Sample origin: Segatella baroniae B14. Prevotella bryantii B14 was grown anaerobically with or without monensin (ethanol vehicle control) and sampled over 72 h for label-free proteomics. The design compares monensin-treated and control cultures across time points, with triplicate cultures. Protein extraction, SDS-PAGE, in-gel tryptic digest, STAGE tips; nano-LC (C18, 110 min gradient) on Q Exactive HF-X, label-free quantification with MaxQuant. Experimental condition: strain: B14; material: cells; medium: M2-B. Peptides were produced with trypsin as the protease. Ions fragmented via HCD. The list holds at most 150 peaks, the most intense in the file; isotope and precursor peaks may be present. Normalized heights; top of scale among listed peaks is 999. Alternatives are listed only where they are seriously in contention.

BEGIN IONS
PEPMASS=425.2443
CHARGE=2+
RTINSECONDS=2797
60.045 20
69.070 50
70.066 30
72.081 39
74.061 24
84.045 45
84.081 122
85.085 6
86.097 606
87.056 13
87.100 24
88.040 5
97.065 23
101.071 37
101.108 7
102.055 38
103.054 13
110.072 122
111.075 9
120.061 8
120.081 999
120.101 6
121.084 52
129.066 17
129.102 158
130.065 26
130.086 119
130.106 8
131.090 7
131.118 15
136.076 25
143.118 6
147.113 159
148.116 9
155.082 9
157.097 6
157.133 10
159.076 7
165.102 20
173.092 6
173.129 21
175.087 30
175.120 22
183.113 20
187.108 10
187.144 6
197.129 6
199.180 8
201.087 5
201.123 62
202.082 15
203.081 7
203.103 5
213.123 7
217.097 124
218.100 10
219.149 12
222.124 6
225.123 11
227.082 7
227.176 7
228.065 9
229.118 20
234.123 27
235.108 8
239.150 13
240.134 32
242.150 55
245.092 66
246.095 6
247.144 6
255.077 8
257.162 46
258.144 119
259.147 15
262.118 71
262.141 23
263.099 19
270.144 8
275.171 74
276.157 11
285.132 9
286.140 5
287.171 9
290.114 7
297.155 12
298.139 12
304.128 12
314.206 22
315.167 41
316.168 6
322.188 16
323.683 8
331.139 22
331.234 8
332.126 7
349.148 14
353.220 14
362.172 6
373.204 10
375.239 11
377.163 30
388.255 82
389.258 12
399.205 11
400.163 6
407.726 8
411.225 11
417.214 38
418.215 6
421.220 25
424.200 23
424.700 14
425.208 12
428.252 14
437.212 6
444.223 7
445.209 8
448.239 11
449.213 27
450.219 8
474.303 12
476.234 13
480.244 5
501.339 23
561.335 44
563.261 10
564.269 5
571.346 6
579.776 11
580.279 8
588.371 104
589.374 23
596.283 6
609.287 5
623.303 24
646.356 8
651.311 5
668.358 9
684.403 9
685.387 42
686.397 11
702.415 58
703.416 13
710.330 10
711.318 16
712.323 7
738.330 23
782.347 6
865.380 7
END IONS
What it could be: {"FNSLLQK": "very high"}
PTMs: none
Error: -1.8 ppm
Explained intensity: 70%
Cleavages seen: 6 of 6
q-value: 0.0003
Protein match: Arabinogalactan endo-beta-1,4-galactanase (PBR_0326, D8DXX7)
Protein positions: 196-202
Precursor neutral mass: 848.474 Da
Order taken from the database: none
Ions assigned: 147.113 (y1), 275.171 (y2), 388.255 (y3), 501.339 (y4), 588.371 (y5), 702.415 (y6), 262.118 (b2), 349.148 (b3), 129.102 (y1-H2O), 130.086 (y1-NH3), 257.162 (y2-H2O), 258.144 (y2-NH3), 571.346 (y5-NH3), 684.403 (y6-H2O), 685.387 (y6-NH3), 245.092 (b2-NH3), 331.139 (b3-H2O), 332.126 (b3-NH3), 444.223 (b4-H2O), 445.209 (b4-NH3), 234.123 (a2), 173.129 (int(SL-CO)), 183.113 (int(SL-H2O)), 199.180 (int(LL-CO)), 201.123 (int(SL)), 202.082 (int(NS)), 227.176 (int(LL)), 242.150 (int(LQ)), 297.155 (int(NSL-H2O)), 314.206 (int(SLL)), 315.167 (int(NSL)), 428.252 (int(NSLL)), 60.045 (S immonium), 84.045 (Q-NH3 immonium), 84.081 (K-NH3 immonium), 86.097 (L/I immonium), 87.056 (N immonium), 101.071 (Q immonium), 101.108 (K immonium), 120.081 (F immonium), 85.085 (K-NH3 immonium+i), 87.100 (L/I immonium+i), 121.084 (F immonium+i), 130.106 (y1-H2O+i), 131.090 (y1-NH3+i), 148.116 (y1+i), 246.095 (b2-NH3+i), 259.147 (y2-NH3+i), 316.168 (int(NSL)+i), 389.258 (y3+i), 589.374 (y5+i), 686.397 (y6-NH3+i), 703.416 (y6+i)